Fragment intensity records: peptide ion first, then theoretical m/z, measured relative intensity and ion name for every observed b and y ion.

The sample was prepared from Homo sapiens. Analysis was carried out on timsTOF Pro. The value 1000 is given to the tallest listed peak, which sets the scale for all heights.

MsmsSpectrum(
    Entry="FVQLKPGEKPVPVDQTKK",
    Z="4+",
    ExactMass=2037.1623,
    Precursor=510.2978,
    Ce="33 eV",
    peaks=[(357.221, 402, "b6^2"), (375.203, 708, "b3"), (376.255, 228, "y3"), (408.235, 1000, "y7^2"), (488.287, 79, "b4"), (504.314, 268, "y4"), (619.341, 575, "y5"), (711.901, 536, "y13^2"), (718.409, 346, "y6"), (815.462, 354, "y7"), (914.531, 394, "y8"), (1011.583, 276, "y9")]
)

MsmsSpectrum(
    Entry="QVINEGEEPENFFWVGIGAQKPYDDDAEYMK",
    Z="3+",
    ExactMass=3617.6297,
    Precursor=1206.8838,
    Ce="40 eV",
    peaks=[(641.325, 766, "b6"), (770.368, 673, "b7"), (899.411, 832, "b8"), (900.909, 804, "y16^2"), (1190.551, 1000, "y20^2"), (1246.493, 393, "y10"), (1360.620, 785, "y23^2")]
)

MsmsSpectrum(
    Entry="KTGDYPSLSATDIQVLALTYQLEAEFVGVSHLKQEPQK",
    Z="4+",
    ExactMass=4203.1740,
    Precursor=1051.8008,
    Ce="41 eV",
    peaks=[(372.224, 440, "y3"), (565.262, 280, "b5"), (618.791, 807, "b12^2"), (625.846, 793, "y11^2"), (675.333, 967, "b13^2"), (788.896, 640, "b15^2"), (845.438, 500, "b16^2"), (862.430, 233, "b8"), (880.957, 480, "b17^2"), (988.023, 253, "b19^2"), (1020.500, 280, "b10"), (1034.047, 467, "y18^2"), (1115.579, 320, "y19^2"), (1166.103, 473, "y20^2"), (1222.645, 1000, "y21^2"), (1258.163, 547, "y22^2"), (1349.658, 160, "b13"), (1349.754, 447, "y12")]
)

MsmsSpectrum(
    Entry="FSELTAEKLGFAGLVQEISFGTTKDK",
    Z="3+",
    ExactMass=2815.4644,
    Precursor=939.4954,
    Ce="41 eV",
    peaks=[(364.150, 410, "b3"), (390.235, 492, "y3"), (477.234, 75, "b4"), (491.282, 560, "y4"), (592.330, 67, "y5"), (627.322, 1000, "y11^2"), (778.362, 545, "b7"), (883.452, 425, "y8"), (899.473, 828, "y17^2"), (1522.811, 187, "y14")]
)

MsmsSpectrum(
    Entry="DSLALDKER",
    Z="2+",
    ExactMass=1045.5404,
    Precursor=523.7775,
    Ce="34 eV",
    peaks=[(387.187, 912, "b4"), (432.257, 1000, "y3"), (547.283, 912, "y4"), (660.367, 890, "y5"), (731.405, 978, "y6"), (844.489, 857, "y7")]
)

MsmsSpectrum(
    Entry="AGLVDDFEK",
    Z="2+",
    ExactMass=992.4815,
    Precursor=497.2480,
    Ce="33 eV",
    peaks=[(242.150, 792, "b3"), (276.155, 576, "y2"), (423.224, 568, "y3"), (538.251, 611, "y4"), (653.278, 1000, "y5"), (752.346, 561, "y6")]
)

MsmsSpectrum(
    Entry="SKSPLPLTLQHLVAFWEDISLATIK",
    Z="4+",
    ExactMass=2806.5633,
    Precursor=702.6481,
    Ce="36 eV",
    peaks=[(303.166, 414, "b3"), (316.703, 161, "y6^2"), (361.245, 556, "y3"), (432.282, 426, "y4"), (469.289, 370, "b9^2"), (513.303, 142, "b5"), (545.366, 512, "y5"), (588.319, 599, "y10^2"), (601.848, 593, "b11^2"), (632.398, 691, "y6"), (723.440, 302, "b7"), (743.443, 1000, "b14^2"), (745.482, 395, "y7"), (803.448, 624, "y14^2"), (816.977, 771, "b15^2"), (860.509, 352, "y8"), (937.572, 346, "b9"), (989.551, 395, "y9"), (1032.052, 401, "b18^2"), (1393.736, 117, "y12"), (1485.879, 265, "b14")]
)

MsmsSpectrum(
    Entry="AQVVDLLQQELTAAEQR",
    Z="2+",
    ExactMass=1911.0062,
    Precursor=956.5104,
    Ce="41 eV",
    peaks=[(299.171, 509, "b3"), (303.178, 954, "y2"), (398.240, 463, "b4"), (432.220, 611, "y3"), (503.257, 731, "y4"), (513.267, 944, "b5"), (626.351, 769, "b6"), (675.342, 537, "y6"), (739.435, 565, "b7"), (788.426, 1000, "y7"), (867.493, 759, "b8"), (917.469, 111, "y8"), (995.552, 629, "b9"), (1045.527, 241, "y9"), (1124.595, 352, "b10"), (1173.586, 380, "y10"), (1237.679, 102, "b11"), (1399.754, 315, "y12"), (1613.849, 713, "y14")]
)

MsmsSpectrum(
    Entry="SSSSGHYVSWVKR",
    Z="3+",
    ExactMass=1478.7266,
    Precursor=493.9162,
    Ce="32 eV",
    peaks=[(303.214, 778, "y2"), (402.282, 658, "y3"), (537.796, 846, "y8^2"), (609.823, 846, "y10^2"), (653.339, 1000, "y11^2"), (675.394, 416, "y5"), (696.855, 396, "y12^2"), (706.279, 543, "b7"), (774.462, 389, "y6"), (937.525, 839, "y7"), (1131.606, 651, "y9")]
)

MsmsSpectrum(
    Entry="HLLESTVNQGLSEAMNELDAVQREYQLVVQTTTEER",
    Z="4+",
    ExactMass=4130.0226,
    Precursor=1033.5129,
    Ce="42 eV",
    peaks=[(432.707, 699, "y7^2"), (433.204, 390, "y3"), (493.277, 500, "b4"), (511.767, 945, "b9^2"), (534.252, 740, "y4"), (540.278, 740, "b10^2"), (580.309, 568, "b5"), (588.317, 315, "y10^2"), (596.820, 774, "b11^2"), (635.299, 568, "y5"), (681.357, 555, "b6"), (733.878, 747, "y12^2"), (736.347, 205, "y6"), (780.425, 329, "b7"), (805.896, 267, "b15^2"), (864.406, 829, "y7"), (894.468, 349, "b8"), (927.439, 562, "b17^2"), (963.474, 274, "y8"), (1022.527, 411, "b9"), (1025.532, 425, "y17^2"), (1041.494, 527, "b19^2"), (1062.543, 418, "y9"), (1079.548, 1000, "b10"), (1083.045, 665, "y18^2"), (1126.547, 363, "b21^2"), (1139.587, 575, "y19^2"), (1175.627, 397, "y10"), (1192.632, 322, "b11"), (1204.109, 384, "y20^2"), (1362.169, 616, "y23^2"), (1470.206, 678, "y25^2"), (1478.709, 849, "b26^2"), (1584.785, 486, "b28^2")]
)

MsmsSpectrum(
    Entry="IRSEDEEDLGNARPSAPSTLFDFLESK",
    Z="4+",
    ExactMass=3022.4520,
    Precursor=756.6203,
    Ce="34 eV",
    peaks=[(365.672, 579, "b6^2"), (443.221, 831, "y7^2"), (476.271, 344, "y4"), (486.267, 568, "b4"), (550.287, 645, "y9^2"), (572.759, 394, "b10^2"), (623.340, 361, "y5"), (642.330, 399, "y11^2"), (730.337, 612, "b6"), (738.367, 404, "y6"), (769.891, 49, "y14^2"), (835.392, 328, "b15^2"), (859.379, 361, "b7"), (870.911, 1000, "b16^2"), (883.460, 656, "y16^2"), (885.435, 339, "y7"), (940.481, 432, "y17^2"), (962.953, 361, "b18^2"), (968.992, 262, "y18^2"), (974.406, 213, "b8"), (998.519, 279, "y8"), (1013.477, 705, "b19^2"), (1025.534, 404, "y19^2"), (1070.019, 361, "b20^2"), (1083.047, 361, "y20^2"), (1087.490, 306, "b9"), (1099.567, 454, "y9"), (1186.599, 153, "y10"), (1694.875, 49, "y15")]
)

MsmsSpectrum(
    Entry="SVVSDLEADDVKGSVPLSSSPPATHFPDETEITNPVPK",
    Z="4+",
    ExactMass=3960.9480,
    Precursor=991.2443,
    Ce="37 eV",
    peaks=[(601.319, 521, "b6"), (655.377, 496, "y6"), (701.838, 732, "b14^2"), (730.362, 463, "b7"), (751.373, 1000, "b15^2"), (801.399, 350, "b8"), (856.441, 748, "b17^2"), (899.957, 829, "b18^2"), (995.499, 862, "y18^2"), (998.552, 618, "y9"), (1031.453, 618, "b10"), (1039.016, 902, "y19^2"), (1126.047, 626, "y21^2"), (1182.589, 463, "y22^2"), (1231.116, 675, "y23^2"), (1339.674, 854, "y12"), (1352.677, 553, "y26^2"), (1501.738, 610, "b15")]
)

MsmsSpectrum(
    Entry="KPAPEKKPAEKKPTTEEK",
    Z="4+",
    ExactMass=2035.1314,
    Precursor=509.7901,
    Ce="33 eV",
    peaks=[(203.103, 568, "y3^2"), (297.192, 558, "b3"), (394.245, 821, "b4"), (506.246, 579, "y4"), (523.287, 790, "b5"), (607.293, 779, "y5"), (651.382, 748, "b6"), (704.346, 453, "y6"), (832.441, 1000, "y7"), (1089.579, 411, "y9")]
)